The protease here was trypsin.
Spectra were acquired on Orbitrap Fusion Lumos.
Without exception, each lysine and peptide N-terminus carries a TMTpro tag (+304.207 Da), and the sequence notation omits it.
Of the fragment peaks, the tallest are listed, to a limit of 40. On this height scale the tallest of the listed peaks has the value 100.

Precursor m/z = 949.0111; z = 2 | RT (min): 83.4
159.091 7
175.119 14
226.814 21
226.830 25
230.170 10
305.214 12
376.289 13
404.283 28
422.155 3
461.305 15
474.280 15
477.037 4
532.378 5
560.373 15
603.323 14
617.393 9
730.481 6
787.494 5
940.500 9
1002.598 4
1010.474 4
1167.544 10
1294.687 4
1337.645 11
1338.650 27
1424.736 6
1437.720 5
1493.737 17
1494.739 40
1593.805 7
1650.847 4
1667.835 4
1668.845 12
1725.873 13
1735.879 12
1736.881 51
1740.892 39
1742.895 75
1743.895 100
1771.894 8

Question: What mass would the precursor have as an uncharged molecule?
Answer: M = (m/z − 1.00728) × 2 = 1896.008 Da.

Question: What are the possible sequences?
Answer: VGVGLGTNYEEWLR - almost certain, 99%

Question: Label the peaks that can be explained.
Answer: b1 (404.28); y13 (1493.74); b2 (461.31); b3 (560.37); y3 (474.28); y4 (603.32); y1 (175.12); a1 (376.29); tag ion (305.21); y11 (1337.65); y9 (1167.54); parent-NH3^2+ (940.50); b4 (617.39); immonium W (159.09); b5 (730.48); a3 (532.38); b6 (787.49); b8 (1002.60); b10 (1294.69); int. YEE (422.16)

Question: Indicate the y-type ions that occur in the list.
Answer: y1, y3, y4, y9, y11 and y13.

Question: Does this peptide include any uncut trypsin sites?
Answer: None.

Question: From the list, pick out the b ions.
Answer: b1, b2, b3, b4, b5, b6, b8 and b10.

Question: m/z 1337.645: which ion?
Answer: m/z 1337.645 represents y11, namely the last 11 residues (GLGTNYEEWLR), charge 1+.